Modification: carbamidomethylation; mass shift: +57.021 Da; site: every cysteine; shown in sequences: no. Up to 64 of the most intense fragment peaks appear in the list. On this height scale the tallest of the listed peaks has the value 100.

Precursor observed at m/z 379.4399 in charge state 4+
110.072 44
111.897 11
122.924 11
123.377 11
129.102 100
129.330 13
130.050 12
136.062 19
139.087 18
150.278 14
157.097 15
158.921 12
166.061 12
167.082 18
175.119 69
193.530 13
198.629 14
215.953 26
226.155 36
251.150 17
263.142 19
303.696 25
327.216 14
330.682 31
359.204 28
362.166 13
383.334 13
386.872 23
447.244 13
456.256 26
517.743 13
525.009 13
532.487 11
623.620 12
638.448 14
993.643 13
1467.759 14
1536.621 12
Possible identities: no confident match
Precursor neutral mass: 1513.730 Da

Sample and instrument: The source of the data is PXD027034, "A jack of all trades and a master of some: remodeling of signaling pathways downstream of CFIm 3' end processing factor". Sample organism: Homo sapiens. Recorded for this sample: material: cultured cells (cell line). Note that the instrument was Q Exactive HF.